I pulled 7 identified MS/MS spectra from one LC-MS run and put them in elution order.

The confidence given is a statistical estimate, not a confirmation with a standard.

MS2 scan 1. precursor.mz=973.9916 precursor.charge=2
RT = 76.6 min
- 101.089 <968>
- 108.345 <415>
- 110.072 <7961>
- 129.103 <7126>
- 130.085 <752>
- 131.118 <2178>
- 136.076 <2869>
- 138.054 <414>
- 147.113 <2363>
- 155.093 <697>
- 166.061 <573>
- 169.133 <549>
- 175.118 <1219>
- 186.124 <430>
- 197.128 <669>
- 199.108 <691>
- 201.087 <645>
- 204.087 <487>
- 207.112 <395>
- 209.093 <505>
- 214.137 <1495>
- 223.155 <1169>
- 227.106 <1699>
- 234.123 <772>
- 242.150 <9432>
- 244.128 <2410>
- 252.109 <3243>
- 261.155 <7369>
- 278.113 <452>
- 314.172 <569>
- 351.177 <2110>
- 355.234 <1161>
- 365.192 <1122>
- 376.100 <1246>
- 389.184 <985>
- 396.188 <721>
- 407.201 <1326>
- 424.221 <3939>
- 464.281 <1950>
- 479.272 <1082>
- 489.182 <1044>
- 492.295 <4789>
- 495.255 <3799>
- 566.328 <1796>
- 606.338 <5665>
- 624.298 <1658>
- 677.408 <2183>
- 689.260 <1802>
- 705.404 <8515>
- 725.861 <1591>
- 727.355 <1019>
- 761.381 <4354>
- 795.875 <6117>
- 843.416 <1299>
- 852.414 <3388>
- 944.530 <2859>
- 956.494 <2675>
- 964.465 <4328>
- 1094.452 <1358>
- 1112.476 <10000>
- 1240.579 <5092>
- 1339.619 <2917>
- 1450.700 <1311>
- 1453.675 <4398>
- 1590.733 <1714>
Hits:
#1 LQIHNVKPEC[Methylthio]LEAYNK with an M+2 precursor, probability 0.99
Matched peaks: 110.072: immonium H; 129.103: y1-H2O; 130.085: y1-NH3; 136.076: immonium Y; 147.113: y1; 201.087: internal EA; 242.150: b2; 244.128: y2-NH3; 252.109: internal HN; 261.155: y2; 278.113: internal YN; 314.172: internal LEA; 351.177: internal HNV; 355.234: b3; 365.192: internal IHN; 376.100: internal PEC[Methylthio]; 424.221: y3; 479.272: internal HNVK; 489.182: internal PEC[Methylthio]L; 492.295: b4; 495.255: y4; 606.338: b5; 624.298: y5; 677.408: a6; 689.260: internal PEC[Methylthio]LEA; 705.404: b6; 725.861: b12++; 761.381: b13++; 795.875: y13++; 843.416: y14-H2O++; 852.414: y14++; 964.465: precursor-NH3++; 1094.452: y9-H2O; 1112.476: y9; 1240.579: y10; 1453.675: y12; 1590.733: y13

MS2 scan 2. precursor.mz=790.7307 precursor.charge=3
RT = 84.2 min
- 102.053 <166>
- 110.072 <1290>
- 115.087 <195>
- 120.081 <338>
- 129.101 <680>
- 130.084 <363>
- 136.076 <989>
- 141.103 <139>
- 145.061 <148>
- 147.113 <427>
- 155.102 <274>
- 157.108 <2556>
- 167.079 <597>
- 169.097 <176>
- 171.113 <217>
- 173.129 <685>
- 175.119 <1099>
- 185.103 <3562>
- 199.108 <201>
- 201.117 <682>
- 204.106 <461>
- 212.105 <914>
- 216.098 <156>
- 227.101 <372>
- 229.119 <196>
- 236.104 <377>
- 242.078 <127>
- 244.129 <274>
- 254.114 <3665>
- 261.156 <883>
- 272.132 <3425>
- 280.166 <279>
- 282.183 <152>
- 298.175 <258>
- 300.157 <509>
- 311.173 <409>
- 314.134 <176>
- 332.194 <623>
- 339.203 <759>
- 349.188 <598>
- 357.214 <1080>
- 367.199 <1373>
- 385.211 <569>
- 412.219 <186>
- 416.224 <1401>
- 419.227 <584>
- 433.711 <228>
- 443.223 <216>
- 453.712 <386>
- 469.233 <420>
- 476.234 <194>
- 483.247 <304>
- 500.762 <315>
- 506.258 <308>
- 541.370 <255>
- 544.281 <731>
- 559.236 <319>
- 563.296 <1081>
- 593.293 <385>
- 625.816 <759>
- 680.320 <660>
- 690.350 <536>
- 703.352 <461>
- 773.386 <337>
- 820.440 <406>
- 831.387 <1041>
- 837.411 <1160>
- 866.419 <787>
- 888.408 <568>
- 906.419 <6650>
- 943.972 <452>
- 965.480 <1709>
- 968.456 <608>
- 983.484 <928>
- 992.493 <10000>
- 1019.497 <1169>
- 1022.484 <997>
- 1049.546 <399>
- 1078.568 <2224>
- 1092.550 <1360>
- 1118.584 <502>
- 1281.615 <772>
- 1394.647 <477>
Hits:
#1 SPSLPNVTGPHYVIPESSSSAGGK with an M+2 precursor, probability 0.99
Matched peaks: 110.072: immonium H; 129.101: y1-H2O; 130.084: y1-NH3; 136.076: immonium Y; 147.113: y1; 167.079: b2-H2O; 199.108: internal PE-CO; 212.105: internal PN; 216.098: internal SAG; 227.101: internal PE; 244.129: a3; 254.114: b3-H2O; 261.156: y3; 280.166: internal PSL-H2O; 298.175: internal PSL; 311.173: internal PNV; 314.134: internal PES; 332.194: y4; 357.214: a4; 367.199: b4-H2O; 385.211: b4; 412.219: internal SLPN; 419.227: y5; 453.712: y10++; 506.258: y6; 544.281: b11++; 593.293: y7; 625.816: b12++; 680.320: y8; 837.411: y17++; 888.408: y10-H2O; 906.419: y10; 943.972: y19++; 983.484: y20-H2O++; 992.493: y20++; 1019.497: y11; 1092.550: y22++; 1118.584: y12

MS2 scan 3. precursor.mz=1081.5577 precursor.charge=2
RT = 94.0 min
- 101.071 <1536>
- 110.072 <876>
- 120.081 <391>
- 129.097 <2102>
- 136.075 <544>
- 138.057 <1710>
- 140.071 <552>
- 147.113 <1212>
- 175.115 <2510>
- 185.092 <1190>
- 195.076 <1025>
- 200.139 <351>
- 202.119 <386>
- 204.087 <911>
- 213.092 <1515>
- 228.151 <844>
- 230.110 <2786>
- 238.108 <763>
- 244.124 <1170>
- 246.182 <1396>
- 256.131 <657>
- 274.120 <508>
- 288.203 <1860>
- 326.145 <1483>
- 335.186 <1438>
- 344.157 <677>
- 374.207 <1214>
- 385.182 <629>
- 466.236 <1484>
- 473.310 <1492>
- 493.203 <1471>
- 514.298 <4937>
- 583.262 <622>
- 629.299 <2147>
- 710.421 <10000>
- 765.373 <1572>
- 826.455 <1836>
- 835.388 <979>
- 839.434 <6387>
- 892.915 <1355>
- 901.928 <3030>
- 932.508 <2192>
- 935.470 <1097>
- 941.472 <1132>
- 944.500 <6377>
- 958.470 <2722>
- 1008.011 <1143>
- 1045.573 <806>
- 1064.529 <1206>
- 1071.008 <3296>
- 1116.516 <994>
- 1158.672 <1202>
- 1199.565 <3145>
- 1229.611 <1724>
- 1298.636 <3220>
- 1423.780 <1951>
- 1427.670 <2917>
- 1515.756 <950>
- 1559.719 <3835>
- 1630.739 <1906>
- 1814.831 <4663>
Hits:
#1 WSPTHEHQLISGSLDNIVK with an M+1 precursor, probability 0.99
Matched peaks: 101.071: immonium Q; 110.072: immonium H; 147.113: y1; 246.182: y2; 274.120: b2; 473.310: y4; 514.298: y10-H2O++; 892.915: b16-H2O++; 901.928: b16++; 932.508: y9; 944.500: y17++; 958.470: b17++; 1008.011: b18++; 1116.516: b9; 1158.672: y11; 1229.611: b10; 1298.636: b11-H2O; 1423.780: y13

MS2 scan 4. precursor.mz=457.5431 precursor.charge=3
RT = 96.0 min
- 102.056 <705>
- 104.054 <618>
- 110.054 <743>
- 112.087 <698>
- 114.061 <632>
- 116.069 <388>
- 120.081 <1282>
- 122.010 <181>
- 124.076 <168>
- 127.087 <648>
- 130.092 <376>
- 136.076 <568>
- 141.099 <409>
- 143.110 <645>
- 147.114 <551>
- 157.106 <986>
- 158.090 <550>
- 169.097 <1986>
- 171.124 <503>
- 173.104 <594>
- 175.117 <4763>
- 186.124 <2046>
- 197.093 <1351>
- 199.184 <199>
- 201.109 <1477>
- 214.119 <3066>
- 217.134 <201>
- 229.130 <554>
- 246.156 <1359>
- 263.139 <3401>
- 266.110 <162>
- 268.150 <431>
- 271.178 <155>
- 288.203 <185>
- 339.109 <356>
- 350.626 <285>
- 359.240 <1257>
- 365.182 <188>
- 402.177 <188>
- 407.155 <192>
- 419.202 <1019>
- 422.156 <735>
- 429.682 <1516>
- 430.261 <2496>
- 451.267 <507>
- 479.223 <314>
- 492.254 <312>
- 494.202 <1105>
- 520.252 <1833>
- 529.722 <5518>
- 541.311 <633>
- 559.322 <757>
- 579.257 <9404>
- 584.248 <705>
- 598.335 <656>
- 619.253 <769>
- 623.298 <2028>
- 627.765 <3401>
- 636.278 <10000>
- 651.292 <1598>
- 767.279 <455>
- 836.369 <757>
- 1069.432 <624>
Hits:
#1 VNVAEC[Methylthio]GAEALAR with a sodium ion in place of a proton (+21.982 Da) (unlocalised), probability 0.90
Matched peaks: 102.056: immonium E; 112.087: immonium R-NH3; 158.090: y1-NH3; 175.117: y1; 186.124: a2; 197.093: b2-NH3; 214.119: b2; 229.130: y2-NH3; 246.156: y2; 359.240: y3; 494.202: y9++; 529.722: y10++; 541.311: y5-H2O; 559.322: y5; 579.257: y11++; 627.765: y12-NH3++; 636.278: y12++; 836.369: y8

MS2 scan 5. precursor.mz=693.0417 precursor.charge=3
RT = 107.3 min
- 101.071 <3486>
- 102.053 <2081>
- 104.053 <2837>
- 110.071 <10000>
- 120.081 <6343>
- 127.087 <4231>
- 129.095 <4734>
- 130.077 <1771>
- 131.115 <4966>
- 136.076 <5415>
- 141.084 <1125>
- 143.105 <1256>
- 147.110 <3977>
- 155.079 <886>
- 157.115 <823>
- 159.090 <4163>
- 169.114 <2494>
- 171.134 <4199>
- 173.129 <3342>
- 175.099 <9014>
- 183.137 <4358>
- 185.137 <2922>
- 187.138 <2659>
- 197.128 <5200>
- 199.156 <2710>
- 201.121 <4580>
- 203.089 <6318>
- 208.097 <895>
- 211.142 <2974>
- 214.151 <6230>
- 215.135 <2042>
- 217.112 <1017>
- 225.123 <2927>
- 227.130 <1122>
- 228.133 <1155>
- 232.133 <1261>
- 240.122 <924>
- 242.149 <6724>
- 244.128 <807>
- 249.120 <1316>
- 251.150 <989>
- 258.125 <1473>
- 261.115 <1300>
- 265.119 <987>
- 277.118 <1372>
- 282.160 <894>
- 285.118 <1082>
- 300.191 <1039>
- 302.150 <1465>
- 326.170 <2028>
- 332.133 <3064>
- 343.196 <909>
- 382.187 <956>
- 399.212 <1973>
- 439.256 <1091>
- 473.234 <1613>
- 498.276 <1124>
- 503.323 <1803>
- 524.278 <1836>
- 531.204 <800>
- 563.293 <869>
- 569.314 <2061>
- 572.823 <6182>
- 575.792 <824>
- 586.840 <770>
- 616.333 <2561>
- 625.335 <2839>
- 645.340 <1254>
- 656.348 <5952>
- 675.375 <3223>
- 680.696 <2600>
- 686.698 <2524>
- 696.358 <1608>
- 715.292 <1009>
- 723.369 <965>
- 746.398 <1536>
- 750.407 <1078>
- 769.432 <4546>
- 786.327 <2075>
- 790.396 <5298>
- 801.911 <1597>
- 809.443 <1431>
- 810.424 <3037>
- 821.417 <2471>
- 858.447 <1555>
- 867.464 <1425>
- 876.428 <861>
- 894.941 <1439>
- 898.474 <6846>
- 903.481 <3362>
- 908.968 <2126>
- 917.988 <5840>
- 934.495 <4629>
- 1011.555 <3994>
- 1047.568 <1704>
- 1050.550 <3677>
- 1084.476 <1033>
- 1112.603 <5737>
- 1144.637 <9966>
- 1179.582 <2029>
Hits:
#1 QLTLEELHTIEISAVHSR with an M+1 precursor, probability 0.99
Matched peaks: 101.071: a1; 102.053: immonium E; 110.071: immonium H; 225.123: b2-NH3; 242.149: b2; 326.170: b3-NH3; 343.196: b3; 382.187: y3-NH3; 399.212: y3; 439.256: b4-NH3; 498.276: y4; 524.278: b9-H2O++; 569.314: y5; 616.333: y11-H2O++; 625.335: y11++; 645.340: b11-H2O++; 656.348: y6; 686.698: precursor-H2O+++; 696.358: b6-H2O; 746.398: y13++; 769.432: y7; 801.911: y14-H2O++; 809.443: b7-H2O; 810.424: b7-NH3; 858.447: y15-H2O++; 867.464: y15++; 898.474: y8; 917.988: y16++; 1011.555: y9; 1112.603: y10

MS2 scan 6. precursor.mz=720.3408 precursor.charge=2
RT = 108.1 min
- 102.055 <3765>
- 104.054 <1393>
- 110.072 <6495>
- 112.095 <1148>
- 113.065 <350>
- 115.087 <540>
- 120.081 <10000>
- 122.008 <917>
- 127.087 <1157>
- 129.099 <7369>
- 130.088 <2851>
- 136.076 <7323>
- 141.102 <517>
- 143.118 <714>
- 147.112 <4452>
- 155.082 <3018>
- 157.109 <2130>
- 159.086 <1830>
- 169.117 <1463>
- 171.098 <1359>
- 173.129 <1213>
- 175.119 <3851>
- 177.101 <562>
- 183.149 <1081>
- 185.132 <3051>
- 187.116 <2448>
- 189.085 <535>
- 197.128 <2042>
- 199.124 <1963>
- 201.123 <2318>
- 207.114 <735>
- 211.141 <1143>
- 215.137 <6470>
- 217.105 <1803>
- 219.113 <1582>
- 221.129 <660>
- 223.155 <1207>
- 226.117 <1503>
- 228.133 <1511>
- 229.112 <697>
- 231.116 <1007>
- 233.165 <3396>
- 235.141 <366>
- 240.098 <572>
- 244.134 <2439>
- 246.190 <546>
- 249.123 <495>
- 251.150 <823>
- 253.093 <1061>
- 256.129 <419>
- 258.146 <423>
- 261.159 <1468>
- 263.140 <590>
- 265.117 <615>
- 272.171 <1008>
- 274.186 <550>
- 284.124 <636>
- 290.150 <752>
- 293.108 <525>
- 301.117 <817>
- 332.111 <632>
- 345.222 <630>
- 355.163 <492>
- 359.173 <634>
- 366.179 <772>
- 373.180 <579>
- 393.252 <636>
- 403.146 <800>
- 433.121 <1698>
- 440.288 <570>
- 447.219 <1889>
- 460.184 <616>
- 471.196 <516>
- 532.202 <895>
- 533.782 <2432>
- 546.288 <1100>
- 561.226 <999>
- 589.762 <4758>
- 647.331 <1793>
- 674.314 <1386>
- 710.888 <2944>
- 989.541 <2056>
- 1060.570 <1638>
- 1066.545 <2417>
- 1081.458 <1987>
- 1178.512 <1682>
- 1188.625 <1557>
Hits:
#1 IFPGC[Methylthio]EVTVGQDK with an M+1 precursor, probability 0.99
Matched peaks: 102.055: immonium E; 120.081: immonium F; 130.088: y1-NH3; 147.112: y1; 233.165: a2; 258.146: internal TVG; 261.159: b2; 433.121: internal PGC[Methylthio]E; 447.219: y4; 546.288: y5; 589.762: y11++; 647.331: y6; 1081.458: y10; 1178.512: y11

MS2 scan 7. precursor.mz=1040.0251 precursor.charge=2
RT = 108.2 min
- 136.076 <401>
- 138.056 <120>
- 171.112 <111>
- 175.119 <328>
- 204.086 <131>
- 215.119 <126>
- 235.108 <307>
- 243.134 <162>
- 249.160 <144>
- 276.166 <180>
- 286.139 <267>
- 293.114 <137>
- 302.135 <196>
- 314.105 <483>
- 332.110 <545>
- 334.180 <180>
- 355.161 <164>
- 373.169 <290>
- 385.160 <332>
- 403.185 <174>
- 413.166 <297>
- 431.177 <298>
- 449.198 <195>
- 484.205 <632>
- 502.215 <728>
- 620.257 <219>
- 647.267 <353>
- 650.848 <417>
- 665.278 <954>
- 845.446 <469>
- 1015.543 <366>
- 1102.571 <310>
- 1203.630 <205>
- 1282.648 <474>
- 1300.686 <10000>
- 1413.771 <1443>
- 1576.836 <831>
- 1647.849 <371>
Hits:
#1 ESDVAYIPTSGLGGENLVTR with an M+1 precursor, probability 0.99
Matched peaks: 136.076: immonium Y; 171.112: internal VA; 175.119: y1; 235.108: internal AY; 276.166: y2; 286.139: internal DVA; 302.135: internal SDV; 332.110: b3; 373.169: internal SDVA; 403.185: a4; 413.166: b4-H2O; 431.177: b4; 484.205: b5-H2O; 502.215: b5; 647.267: b6-H2O; 650.848: y13++; 665.278: b6; 845.446: y8; 1015.543: y10; 1203.630: y12; 1300.686: y13; 1413.771: y14; 1576.836: y15

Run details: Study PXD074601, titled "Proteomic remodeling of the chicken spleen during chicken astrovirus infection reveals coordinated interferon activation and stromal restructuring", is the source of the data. Species of origin: Gallus gallus. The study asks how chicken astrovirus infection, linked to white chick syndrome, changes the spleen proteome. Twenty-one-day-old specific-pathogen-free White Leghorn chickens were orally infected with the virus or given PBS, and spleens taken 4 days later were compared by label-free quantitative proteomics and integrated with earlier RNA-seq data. Spleen homogenized in SDS buffer, FASP digestion with trypsin/LysC after TCEP reduction and MMTS alkylation; nanoAcquity UPLC RP-18 160 min gradient, Q Exactive, data-dependent top-12 MS/MS, label-free quantification. Conditions of this sample: strain: specific-pathogen-free White Leghorn; material: spleen; time: 4 days post-infection. Proteolysis was carried out with trypsin. The data come from Q Exactive.